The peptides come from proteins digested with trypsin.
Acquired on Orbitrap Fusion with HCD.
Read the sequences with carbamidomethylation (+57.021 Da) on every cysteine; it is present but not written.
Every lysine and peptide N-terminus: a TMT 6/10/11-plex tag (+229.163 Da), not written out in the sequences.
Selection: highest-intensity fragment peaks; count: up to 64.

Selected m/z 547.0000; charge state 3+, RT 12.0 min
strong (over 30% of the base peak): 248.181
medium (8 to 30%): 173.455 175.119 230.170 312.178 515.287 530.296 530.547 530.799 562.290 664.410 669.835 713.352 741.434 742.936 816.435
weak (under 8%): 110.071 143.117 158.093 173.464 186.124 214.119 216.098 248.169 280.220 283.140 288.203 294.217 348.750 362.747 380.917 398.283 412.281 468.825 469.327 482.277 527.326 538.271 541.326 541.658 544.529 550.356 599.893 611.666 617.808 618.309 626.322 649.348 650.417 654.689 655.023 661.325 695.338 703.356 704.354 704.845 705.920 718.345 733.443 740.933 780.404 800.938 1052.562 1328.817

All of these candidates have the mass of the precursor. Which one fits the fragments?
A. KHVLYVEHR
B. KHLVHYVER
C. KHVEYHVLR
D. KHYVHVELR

A, KHVLYVEHR.

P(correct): 0.99
Fragment assignments:
  110.071 imm(H)
  158.093 y1-NH3
  175.119 y1
  230.170 tag ion
  294.217 b1++
  312.178 y2
  362.747 b2++
  412.281 b3++
  468.825 b4++
  469.327 b4++ M+1
  541.326 precursor-NH3+++
  541.658 precursor-NH3+++ M+1
  550.356 b5++
  599.893 b6++
  664.410 b7++
  703.356 y5
  816.435 y6
  1052.562 y8